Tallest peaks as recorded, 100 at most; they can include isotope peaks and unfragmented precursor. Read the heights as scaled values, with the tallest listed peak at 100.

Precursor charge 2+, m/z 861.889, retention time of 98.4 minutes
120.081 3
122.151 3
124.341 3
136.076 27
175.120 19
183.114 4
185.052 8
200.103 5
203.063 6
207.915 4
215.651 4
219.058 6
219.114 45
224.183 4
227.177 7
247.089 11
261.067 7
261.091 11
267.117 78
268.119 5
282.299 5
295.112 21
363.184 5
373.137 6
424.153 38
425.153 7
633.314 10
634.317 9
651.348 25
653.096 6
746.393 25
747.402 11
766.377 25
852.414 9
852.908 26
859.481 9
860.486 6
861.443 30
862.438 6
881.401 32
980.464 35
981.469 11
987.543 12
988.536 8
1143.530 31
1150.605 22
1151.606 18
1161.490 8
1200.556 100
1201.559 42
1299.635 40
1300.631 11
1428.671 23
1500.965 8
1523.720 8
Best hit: YMEVGYVDDTEFVR
Certainty: 99%
Chemical formula: C77H111N17O26S
Monoisotopic mass: 1721.7607 Da
Measured neutral mass: 1721.763 Da
Peak annotations:
120.081  imm. F
136.076  imm. Y
175.120  y1
261.091  int ME
267.117  a2
268.119  a2 iso1
295.112  b2
424.153  b3
425.153  b3 iso1
651.348  y5
766.377  y6
881.401  y7
980.464  y8
981.469  y8 iso1
1143.530  y9
1200.556  y10
1201.559  y10 iso1
1299.635  y11
1300.631  y11 iso1
1428.671  y12

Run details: The origin of the sample is Mus musculus. Lysis in 100 mM sodium carbonate; 20,000 g pellet as membrane fraction solubilised in RIPA; FASP digestion with trypsin/LysC; nano-LC C18 EASY-Spray column on Q Exactive, label-free (LFQ). Sample conditions: strain: EL4; tumor type: T cell lymphoma; extract: membrane-enriched fraction. For digestion, trypsin was used. Instrument: Q Exactive (fragmentation by HCD).